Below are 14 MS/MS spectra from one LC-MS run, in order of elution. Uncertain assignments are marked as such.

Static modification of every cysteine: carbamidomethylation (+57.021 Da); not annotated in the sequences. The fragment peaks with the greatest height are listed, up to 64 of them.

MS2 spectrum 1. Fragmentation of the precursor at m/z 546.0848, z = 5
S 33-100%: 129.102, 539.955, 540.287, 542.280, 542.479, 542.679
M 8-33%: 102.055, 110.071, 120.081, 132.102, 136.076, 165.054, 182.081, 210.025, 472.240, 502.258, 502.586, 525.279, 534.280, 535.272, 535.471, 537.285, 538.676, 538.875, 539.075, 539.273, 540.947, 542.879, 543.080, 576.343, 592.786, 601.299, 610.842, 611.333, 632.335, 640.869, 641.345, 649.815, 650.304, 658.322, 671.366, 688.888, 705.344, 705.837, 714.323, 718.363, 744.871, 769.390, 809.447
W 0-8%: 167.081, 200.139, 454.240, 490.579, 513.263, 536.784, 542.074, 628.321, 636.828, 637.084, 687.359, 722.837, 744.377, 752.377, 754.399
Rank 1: KRGETSGRVDDNEETIKKRLETY isolated at M+2
Certainty: 90%
Modified residues: none
Source protein: Adenylate kinase isoenzyme 1 (AK1, P00568)
Order not shown by the fragments: K1-T5, S6-D11, T15-K17, K18-T22
Peak assignments: 102.055: E immonium, 136.076: Y immonium, 182.081: y1, 454.240: b4-NH3, 535.272: b10-NH3 2+, 542.074: precursor-H2O 5+, 542.280: precursor-NH3 5+, 542.479: precursor-NH3 5+ iso1, 542.679: precursor-NH3 5+ iso2, 542.879: precursor-NH3 5+ iso3, 576.343: y9 2+, 592.786: b11-NH3 2+, 601.299: b11 2+, 640.869: y10 2+, 641.345: b6-H2O, 649.815: b12-NH3 2+, 658.322: b12 2+, 714.323: b13-NH3 2+, 718.363: y18 3+, 722.837: b13 2+, 809.447: y6

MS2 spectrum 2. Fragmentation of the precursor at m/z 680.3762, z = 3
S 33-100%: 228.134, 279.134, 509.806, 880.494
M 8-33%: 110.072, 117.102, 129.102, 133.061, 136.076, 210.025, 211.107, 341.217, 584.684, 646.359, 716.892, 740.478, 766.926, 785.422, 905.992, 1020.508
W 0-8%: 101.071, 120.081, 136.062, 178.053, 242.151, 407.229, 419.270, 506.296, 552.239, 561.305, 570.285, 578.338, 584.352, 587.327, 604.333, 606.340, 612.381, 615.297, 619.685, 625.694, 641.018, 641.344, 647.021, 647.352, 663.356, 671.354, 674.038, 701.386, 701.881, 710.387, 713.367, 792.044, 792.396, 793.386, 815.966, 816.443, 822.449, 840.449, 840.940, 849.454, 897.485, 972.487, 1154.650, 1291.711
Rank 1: VQLQHGEIDKRVEVKPY isolated at M+1
Certainty: 99%
Modified residues: none
Source protein: Cytoplasmic polyadenylation element-binding protein 4 (CPEB4, Q17RY0)
Order not shown by the fragments: I8-D9, K10-E13, P16-Y17
Peak assignments: 101.071: Q immonium, 110.072: H immonium, 136.076: Y immonium, 211.107: b2-NH3, 228.134: b2, 242.151: QL internal, 279.134: y2, 341.217: b3, 407.229: y3, 506.296: y4, 509.806: y8 2+, 578.338: a5, 604.333: y15 3+, 606.340: b5, 647.021: y16 3+, 647.352: y16 3+ iso1, 663.356: b6, 674.038: precursor-H2O 3+, 716.892: y12 2+, 785.422: y13 2+, 792.396: b7, 816.443: b14 2+, 840.449: y14-H2O 2+, 840.940: y14-NH3 2+, 849.454: y14 2+, 880.494: b15 2+, 897.485: y15-NH3 2+, 905.992: y15 2+, 1020.508: b9

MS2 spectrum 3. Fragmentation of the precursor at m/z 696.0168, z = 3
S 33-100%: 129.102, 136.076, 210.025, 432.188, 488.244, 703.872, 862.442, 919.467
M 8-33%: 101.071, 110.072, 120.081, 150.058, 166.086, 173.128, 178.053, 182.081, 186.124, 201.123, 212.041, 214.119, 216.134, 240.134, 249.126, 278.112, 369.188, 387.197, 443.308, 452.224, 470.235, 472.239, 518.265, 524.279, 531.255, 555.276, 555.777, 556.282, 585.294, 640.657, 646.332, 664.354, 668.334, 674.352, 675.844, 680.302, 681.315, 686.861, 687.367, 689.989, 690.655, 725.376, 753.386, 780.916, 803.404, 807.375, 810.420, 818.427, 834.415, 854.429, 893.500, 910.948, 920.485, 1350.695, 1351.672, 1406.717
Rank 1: GNSKTPPPGQAGKSVPGYNVM
Certainty: 90%
Modified residues: none
Source protein: Acyl-CoA synthetase short-chain family member 3, mitochondrial (ACSS3, Q9H6R3)
Order not shown by the fragments: G1-K4, P7-A11, G12-V15, P16-G17
Peak assignments: 101.071: Q immonium, 136.076: Y immonium, 150.058: y1, 249.126: y2, 369.188: b4-H2O, 387.197: b4, 432.188: PGYN internal, 470.235: b5-H2O, 488.244: b5, 518.265: b11 2+, 531.255: PGYNV internal, 585.294: b6, 664.354: b7-H2O, 680.302: y6, 703.872: b15 2+, 780.916: b17 2+, 818.427: b9-H2O, 862.442: b18 2+, 910.948: b19-NH3 2+, 919.467: b19 2+, 1406.717: b15

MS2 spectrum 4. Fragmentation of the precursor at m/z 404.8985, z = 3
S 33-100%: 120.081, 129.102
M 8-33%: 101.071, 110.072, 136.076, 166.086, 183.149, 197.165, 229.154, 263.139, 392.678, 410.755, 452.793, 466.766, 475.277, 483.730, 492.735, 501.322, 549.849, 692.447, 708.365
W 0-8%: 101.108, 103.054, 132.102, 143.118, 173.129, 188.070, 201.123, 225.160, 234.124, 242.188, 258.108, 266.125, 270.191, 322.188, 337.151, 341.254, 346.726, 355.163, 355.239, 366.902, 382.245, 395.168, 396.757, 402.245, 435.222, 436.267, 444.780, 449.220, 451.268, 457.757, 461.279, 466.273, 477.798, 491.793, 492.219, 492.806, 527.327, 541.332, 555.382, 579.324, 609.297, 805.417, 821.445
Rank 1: KIVTIHQEPF isolated at M+1
Certainty: 99%
Modified residues: none
Source protein: Glutamate receptor ionotropic, NMDA 1 (GRIN1, Q05586)
Order not shown by the fragments: K1-I2, T4-I5
Peak assignments: 101.071: Q immonium, 101.108: a1, 110.072: H immonium, 120.081: F immonium, 166.086: y1, 225.160: b2-NH3, 242.188: b2, 263.139: y2, 337.151: QEP-H2O internal, 341.254: b3, 346.726: b6 2+, 355.163: QEP internal, 395.168: HQE internal, 402.245: b7-NH3 2+, 410.755: b7 2+, 451.268: VTIH internal, 466.273: b8-H2O 2+, 466.766: b8-NH3 2+, 475.277: b8 2+, 492.219: HQEP internal, 555.382: b5, 692.447: b6

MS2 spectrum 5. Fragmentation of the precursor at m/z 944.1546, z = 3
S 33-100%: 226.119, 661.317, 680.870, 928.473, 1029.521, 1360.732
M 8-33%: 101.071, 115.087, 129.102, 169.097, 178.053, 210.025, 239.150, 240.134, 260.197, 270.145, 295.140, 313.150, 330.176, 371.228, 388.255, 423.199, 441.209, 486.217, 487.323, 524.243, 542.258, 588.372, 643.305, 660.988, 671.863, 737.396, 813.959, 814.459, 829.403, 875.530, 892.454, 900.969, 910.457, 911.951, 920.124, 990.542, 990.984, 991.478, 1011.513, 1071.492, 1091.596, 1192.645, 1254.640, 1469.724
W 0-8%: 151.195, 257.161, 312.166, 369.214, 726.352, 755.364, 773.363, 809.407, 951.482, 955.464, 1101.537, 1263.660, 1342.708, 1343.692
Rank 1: KDSTQTPAVTPQSQPATTDSTVTVQKL isolated at M+1
Certainty: 99%
Modified residues: none
Source protein: Carnitine O-palmitoyltransferase 2, mitochondrial (CPT2, P23786)
Order not shown by the fragments: K1-T6, P7-A8, P11-Q12, S13-Q14, P15-A16, D19-V22, K26-L27
Peak assignments: 101.071: Q immonium, 169.097: PA internal, 226.119: b2-H2O, 257.161: QK internal, 260.197: y2, 270.145: TPA internal, 313.150: b3-H2O, 369.214: TPAV internal, 371.228: y3-NH3, 388.255: y3, 441.209: PQSQ internal, 486.217: PATTD internal, 487.323: y4, 542.258: b5-H2O, 588.372: y5, 643.305: b6-H2O, 661.317: b6, 671.863: y13-H2O 2+, 680.870: y13 2+, 726.352: b14-H2O 2+, 829.403: b8, 892.454: y17-NH3 2+, 900.969: y17 2+, 910.457: b9-H2O, 911.951: b18-NH3 2+, 928.473: b9, 990.542: y9, 1011.513: b10-H2O, 1029.521: b10, 1091.596: y10, 1192.645: y11, 1254.640: b12, 1342.708: y13-H2O, 1343.692: y13-NH3, 1360.732: y13, 1469.724: b14

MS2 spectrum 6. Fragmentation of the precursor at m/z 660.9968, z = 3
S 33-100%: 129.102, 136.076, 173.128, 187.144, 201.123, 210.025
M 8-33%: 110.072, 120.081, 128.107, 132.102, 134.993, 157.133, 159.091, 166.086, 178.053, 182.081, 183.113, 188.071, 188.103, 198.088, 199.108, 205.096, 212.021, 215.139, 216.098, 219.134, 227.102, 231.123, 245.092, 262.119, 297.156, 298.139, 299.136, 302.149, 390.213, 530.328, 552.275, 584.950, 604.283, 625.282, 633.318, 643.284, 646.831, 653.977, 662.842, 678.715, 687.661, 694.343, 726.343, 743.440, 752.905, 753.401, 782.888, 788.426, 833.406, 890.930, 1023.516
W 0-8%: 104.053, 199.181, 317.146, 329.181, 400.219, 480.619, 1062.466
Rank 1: VTNTLAM(ox)TEEEKNIKWG isolated at M+1
Certainty: 90%
Modified residues: oxidation on M7
Source protein: Elongation factor Tu, mitochondrial (TUFM, P49411)
Order not shown by the fragments: V1-T2, A6-I14, W16-G17
Peak assignments: 104.053: M immonium, 159.091: W immonium, 173.128: a2, 183.113: b2-H2O, 201.123: b2, 262.119: y2, 297.156: b3-H2O, 298.139: b3-NH3, 299.136: TNT-H2O internal, 317.146: TNT internal, 329.181: NTL internal, 390.213: y3, 400.219: NTLA internal, 694.343: y12-CH4SO 2+, 726.343: y12 2+, 782.888: y13 2+, 833.406: y14 2+

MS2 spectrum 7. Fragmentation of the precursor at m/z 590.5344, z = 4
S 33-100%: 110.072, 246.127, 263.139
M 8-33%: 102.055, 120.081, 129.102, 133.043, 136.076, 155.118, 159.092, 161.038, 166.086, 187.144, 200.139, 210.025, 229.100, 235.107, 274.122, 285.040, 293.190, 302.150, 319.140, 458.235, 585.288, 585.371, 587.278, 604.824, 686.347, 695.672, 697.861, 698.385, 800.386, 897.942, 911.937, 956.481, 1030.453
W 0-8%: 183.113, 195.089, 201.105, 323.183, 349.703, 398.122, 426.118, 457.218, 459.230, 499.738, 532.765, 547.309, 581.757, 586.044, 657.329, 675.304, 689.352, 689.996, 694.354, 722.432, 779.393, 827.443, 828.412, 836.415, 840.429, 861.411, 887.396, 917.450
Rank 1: CIDSENRIGNSGVEEIKGHPF isolated at M+1
Certainty: 90%
Modified residues: only the fixed ones
Source protein: Serine/threonine-protein kinase 38-like (STK38L, Q9Y2H1)
Order not shown by the fragments: C1-I2, D3-G9, N10-V13, G18-H19
Peak assignments: 102.055: E immonium, 110.072: H immonium, 120.081: F immonium, 133.043: a1, 166.086: y1, 195.089: GH internal, 246.127: a2, 263.139: y2, 274.122: b2, 323.183: KGH internal, 349.703: y6 2+, 457.218: y4, 657.329: y12 2+, 695.672: y19 3+, 827.443: y7, 887.396: b16 2+, 956.481: y8

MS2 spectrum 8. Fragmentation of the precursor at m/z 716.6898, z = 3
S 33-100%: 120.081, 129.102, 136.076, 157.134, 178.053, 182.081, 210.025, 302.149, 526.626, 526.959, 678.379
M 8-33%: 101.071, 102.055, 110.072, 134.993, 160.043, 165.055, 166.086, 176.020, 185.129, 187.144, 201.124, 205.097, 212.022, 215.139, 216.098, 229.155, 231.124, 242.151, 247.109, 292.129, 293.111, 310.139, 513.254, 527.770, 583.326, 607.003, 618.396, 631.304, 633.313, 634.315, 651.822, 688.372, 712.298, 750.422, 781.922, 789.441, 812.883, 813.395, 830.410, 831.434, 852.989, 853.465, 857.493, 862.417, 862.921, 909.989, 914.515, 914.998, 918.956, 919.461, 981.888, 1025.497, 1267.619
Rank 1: LGRQQPDTELEIQQKCGF isolated at M+1
Certainty: 60%
Peak assignments: 101.071: Q immonium, 102.055: E immonium, 120.081: F immonium, 166.086: y1, 205.097: y2-H2O, 513.254: b9 2+, 583.326: b5, 634.315: b11 2+, 1025.497: b9, 1267.619: b11

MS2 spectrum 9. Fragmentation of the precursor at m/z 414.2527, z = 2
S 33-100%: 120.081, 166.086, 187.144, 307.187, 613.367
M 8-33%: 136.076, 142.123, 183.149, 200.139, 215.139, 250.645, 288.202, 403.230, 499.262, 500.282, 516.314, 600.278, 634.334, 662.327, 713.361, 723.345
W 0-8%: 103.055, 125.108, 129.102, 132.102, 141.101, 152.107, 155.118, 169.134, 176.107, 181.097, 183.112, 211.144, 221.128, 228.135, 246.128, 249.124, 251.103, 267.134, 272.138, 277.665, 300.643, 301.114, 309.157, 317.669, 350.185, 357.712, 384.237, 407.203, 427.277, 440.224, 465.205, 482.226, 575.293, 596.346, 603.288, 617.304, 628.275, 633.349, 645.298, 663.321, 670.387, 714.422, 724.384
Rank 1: ITPLDRL
Certainty: 98%
Modified residues: none
Source protein: Guided entry of tail-anchored proteins factor 1 (GET1, O00258)
Order not shown by the fragments: none
Peak assignments: 132.102: y1, 183.149: PL-CO internal, 187.144: a2, 211.144: PL internal, 215.139: b2, 272.138: DR internal, 288.202: y2, 307.187: y5 2+, 357.712: y6 2+, 403.230: y3, 516.314: y4, 596.346: y5-NH3, 613.367: y5

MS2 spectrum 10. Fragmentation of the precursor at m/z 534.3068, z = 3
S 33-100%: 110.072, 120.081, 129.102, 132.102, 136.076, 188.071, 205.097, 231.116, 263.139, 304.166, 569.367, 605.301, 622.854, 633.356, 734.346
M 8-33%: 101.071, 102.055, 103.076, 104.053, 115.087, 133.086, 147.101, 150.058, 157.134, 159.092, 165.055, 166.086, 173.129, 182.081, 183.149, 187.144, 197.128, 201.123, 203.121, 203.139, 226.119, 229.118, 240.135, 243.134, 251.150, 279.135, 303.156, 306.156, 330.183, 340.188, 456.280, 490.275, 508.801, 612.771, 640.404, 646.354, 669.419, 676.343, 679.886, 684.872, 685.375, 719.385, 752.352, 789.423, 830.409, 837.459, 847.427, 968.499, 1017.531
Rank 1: KVVEIAPAAHLDPQL
Certainty: 90%
Modified residues: none
Source protein: Pyruvate carboxylase, mitochondrial (PC, P11498)
Order not shown by the fragments: K1-E4, P7-H10, L11-D12, P13-Q14
Peak assignments: 101.071: Q immonium, 102.055: E immonium, 110.072: H immonium, 132.102: y1, 243.134: y2-NH3, 340.188: y3-NH3, 456.280: b4, 508.801: b10 2+, 569.367: b5, 622.854: b12 2+, 640.404: b6, 847.427: y8-NH3

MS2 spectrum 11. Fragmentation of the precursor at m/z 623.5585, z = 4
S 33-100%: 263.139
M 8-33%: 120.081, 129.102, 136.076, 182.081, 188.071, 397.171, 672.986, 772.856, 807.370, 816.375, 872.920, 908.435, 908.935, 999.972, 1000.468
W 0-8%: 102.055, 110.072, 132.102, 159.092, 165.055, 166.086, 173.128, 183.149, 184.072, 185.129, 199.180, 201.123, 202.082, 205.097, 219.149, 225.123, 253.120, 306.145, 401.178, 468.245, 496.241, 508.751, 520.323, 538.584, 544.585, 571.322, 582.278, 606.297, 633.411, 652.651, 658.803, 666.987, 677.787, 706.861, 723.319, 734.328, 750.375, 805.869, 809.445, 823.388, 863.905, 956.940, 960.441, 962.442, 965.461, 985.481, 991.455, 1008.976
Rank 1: GKREQCEKGQDEVSLANSPLPF isolated at M+2
Certainty: 99%
Modified residues: only the fixed ones
Source protein: Ankyrin repeat and sterile alpha motif domain-containing protein 1B (ANKS1B, Q7Z6G8)
Order not shown by the fragments: G1-K8, G9-D11, P19-L20
Peak assignments: 102.055: E immonium, 120.081: F immonium, 166.086: y1, 173.128: SL-CO internal, 184.072: NS-H2O internal, 185.129: LA internal, 201.123: SL internal, 202.082: NS internal, 263.139: y2, 508.751: b8 2+, 544.585: b14 3+, 582.278: b15 3+, 658.803: b11 2+, 672.986: b18 3+, 723.319: b12 2+, 772.856: b13 2+, 807.370: b14-H2O 2+, 816.375: b14 2+, 863.905: b15-H2O 2+, 872.920: b15 2+, 908.435: b16 2+, 908.935: b16 2+ iso1, 956.940: b17-NH3 2+, 965.461: b17 2+, 999.972: b18-H2O 2+, 1000.468: b18-NH3 2+, 1008.976: b18 2+

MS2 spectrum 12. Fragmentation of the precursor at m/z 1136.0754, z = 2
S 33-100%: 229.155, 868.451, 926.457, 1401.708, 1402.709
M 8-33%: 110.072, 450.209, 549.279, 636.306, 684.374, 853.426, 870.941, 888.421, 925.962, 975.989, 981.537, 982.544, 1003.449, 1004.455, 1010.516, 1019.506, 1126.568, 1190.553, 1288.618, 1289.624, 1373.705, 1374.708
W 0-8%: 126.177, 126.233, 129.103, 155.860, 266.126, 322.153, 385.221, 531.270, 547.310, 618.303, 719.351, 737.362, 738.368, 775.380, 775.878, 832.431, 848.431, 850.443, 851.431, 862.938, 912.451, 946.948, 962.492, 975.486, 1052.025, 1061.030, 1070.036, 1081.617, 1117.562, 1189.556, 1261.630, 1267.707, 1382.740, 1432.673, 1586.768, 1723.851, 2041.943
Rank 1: LRDSAVMDDSVVIPSHQVSTL isolated at M+2
Certainty: 90%
Modified residues: none
Source protein: Ankyrin-2 (ANK2, Q01484)
Order not shown by the fragments: L1-D3, S4-D8, S10-V11, P14-S15, S19-L21
Peak assignments: 110.072: H immonium, 322.153: PSH internal, 385.221: b3, 450.209: PSHQ internal, 547.310: y5, 549.279: PSHQV internal, 636.306: b12-NH3 2+, 684.374: y6, 850.443: y8-H2O, 851.431: y8-NH3, 853.426: b16-NH3 2+, 868.451: y8, 888.421: b8, 925.962: b17 2+, 926.457: b17 2+ iso1, 975.486: b18 2+, 975.989: b18 2+ iso1, 981.537: y9, 982.544: y9 iso1, 1003.449: b9, 1004.455: b9 iso1, 1061.030: b20-NH3 2+, 1070.036: y20-NH3 2+, 1126.568: precursor-NH3 2+, 1189.556: b11, 1190.553: b11 iso1, 1288.618: b12, 1289.624: b12 iso1, 1373.705: a13, 1374.708: a13 iso1, 1401.708: b13, 1402.709: b13 iso1

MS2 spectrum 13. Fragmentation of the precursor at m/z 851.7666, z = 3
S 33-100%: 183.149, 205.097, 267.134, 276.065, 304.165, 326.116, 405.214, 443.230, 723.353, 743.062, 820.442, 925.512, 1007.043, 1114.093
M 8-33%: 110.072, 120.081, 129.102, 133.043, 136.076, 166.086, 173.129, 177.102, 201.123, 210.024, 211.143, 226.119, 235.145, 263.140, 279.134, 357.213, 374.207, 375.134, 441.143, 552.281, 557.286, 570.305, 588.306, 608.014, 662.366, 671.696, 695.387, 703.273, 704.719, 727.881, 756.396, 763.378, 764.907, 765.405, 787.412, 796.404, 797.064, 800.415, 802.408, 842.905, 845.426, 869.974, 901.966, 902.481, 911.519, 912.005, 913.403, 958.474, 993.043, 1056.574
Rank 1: AEVARSRDVEVLEGKPIYVDCF isolated at M+1
Certainty: 90%
Modified residues: only the fixed ones
Source protein: Ankyrin-2 (ANK2, Q01484)
Order not shown by the fragments: A1-D8, V9-E10, V11-E13, P16-I17
Peak assignments: 120.081: F immonium, 133.043: C(cam) immonium, 136.076: Y immonium, 166.086: y1, 326.116: y2, 374.207: PIY internal, 375.134: VDC internal, 441.143: y3, 443.230: b8 2+, 557.286: b10 2+, 588.306: PIYVD internal, 703.273: y5, 727.881: b13 2+, 756.396: b14 2+, 820.442: b15 2+, 845.426: precursor-H2O 3+, 913.403: y7, 925.512: b17 2+, 1007.043: b18 2+, 1056.574: b19 2+, 1114.093: b20 2+

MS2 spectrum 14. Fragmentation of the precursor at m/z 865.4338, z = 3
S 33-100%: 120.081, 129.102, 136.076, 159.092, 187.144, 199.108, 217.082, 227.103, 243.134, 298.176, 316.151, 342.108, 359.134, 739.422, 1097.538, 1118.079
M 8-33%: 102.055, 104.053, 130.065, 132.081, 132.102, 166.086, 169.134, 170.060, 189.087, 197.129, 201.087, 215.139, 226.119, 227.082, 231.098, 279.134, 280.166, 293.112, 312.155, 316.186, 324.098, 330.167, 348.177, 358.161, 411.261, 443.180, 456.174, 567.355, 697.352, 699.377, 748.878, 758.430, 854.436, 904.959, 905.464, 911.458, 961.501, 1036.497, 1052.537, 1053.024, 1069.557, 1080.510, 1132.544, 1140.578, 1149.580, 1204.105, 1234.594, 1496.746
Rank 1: WGDPVESRGLPGPEDDKPTVISEL isolated at M+1
Certainty: 90%
Modified residues: none
Source protein: SH3 and multiple ankyrin repeat domains protein 3 (SHANK3, Q9BYB0)
Order not shown by the fragments: G2-D3, V5-L10, P11-K17, P18-I21, S22-E23
Peak assignments: 102.055: E immonium, 132.102: y1, 159.092: W immonium, 243.134: y2-H2O, 280.166: PTV-H2O internal, 298.176: PTV internal, 312.155: DPV internal, 316.151: VES internal, 330.167: y3-H2O, 348.177: y3, 359.134: b3, 411.261: PTVI internal, 748.878: y14 2+, 758.430: y7, 1069.557: y20 2+, 1080.510: b10-NH3, 1097.538: b10, 1118.079: y21 2+, 1204.105: y23 2+, 1234.594: b12-NH3, 1496.746: y14

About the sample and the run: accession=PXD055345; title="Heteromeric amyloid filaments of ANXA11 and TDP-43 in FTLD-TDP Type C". The analysed material came from Homo sapiens. Sample conditions: material: prefrontal cortex, sarkosyl-insoluble filament extract; clinical group: FTLD-TDP type C; extract: sarkosyl-insoluble, chymotrypsin digest; fraction: 3. Digested with chymotrypsin. Note that the data were acquired on Q Exactive Plus with HCD fragmentation.